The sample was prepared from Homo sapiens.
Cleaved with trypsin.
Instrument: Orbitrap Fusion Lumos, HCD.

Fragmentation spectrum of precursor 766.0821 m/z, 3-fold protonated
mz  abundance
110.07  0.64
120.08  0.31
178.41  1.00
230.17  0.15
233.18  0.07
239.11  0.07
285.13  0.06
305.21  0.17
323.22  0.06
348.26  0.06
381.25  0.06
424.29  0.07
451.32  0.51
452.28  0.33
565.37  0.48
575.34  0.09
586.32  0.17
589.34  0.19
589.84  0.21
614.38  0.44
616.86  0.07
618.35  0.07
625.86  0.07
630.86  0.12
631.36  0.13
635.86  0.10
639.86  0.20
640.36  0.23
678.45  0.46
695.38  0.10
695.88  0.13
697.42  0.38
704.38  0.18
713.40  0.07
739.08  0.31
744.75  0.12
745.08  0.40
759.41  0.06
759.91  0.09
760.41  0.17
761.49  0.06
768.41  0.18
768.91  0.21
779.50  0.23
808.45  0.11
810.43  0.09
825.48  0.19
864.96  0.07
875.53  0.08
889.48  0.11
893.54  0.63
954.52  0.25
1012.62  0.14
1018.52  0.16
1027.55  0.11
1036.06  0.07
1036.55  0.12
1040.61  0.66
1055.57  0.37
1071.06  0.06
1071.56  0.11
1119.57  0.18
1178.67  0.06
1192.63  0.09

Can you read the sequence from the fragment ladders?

Precursor neutral mass is 2295.224 Da (m/z 766.0821, charge state 3+).

y series, C-terminal end first, starting from the mass of water plus a proton (19.018):
y1 451.32: +432.30 = K(+304.21)
y2 614.38: +163.06 = Y
y4 889.48: +275.10 = a gap that fits M(+15.99) + Q (order open)
y5 1018.52: +129.04 = E
y6 1119.57: +101.05 = T
From the end of the y ladder to the whole peptide (MH+): 1176.66 = a gap, not read here

With a proton (1.007) as the starting point, the b ladder from the N-terminus reads:
b1 452.28: +451.27 = F with the terminal +304.21
b2 565.37: +113.09 = L/I
b3 678.45: +113.08 = L/I
b4 779.50: +101.05 = T
b5 893.54: +114.04 = N
b6 1040.61: +147.07 = F

Joining the ladders at b 1040.61 and y 1119.57: 137.06 = H

Putting the steps together: (+304.21)-FLLTNFHTE{275.10}YK(+304.21). This is not a full sequence. L is written for L/I.

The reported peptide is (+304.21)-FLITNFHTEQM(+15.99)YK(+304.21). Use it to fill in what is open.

QM(+15.99) weighs 275.094, for the gap of 275.10.
Peptide mass: 2295.222 Da (calculated).

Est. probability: 0.99
Identified fragments: immonium H = 110.07; immonium F = 120.08; HT internal = 239.11; FH internal = 285.13; intact tag = 305.21; a1 = 424.29; y1 = 451.32; b1 = 452.28; b2 = 565.37; b7²⁺ = 589.34; b7²⁺ isotope = 589.84; y2 = 614.38; b8-H2O²⁺ = 630.86; b8-H2O²⁺ isotope = 631.36; b8²⁺ = 639.86; b8²⁺ isotope = 640.36; b3 = 678.45; b9-H2O²⁺ = 695.38; b9-H2O²⁺ isotope = 695.88; y3-CH4SO = 697.42; b9²⁺ = 704.38; parent-CH4SO³⁺ = 744.75; b10-H2O²⁺ = 759.41; b10-H2O²⁺ isotope = 759.91; parent-NH3³⁺ = 760.41; b4-H2O = 761.49; b10²⁺ = 768.41; b10²⁺ isotope = 768.91; b4 = 779.50; y4-CH4SO = 825.48; b5-H2O = 875.53; y4 = 889.48; b5 = 893.54; y5-CH4SO = 954.52; a6 = 1012.62; y5 = 1018.52; b6 = 1040.61; y6-CH4SO = 1055.57; y6 = 1119.57; y7-CH4SO = 1192.63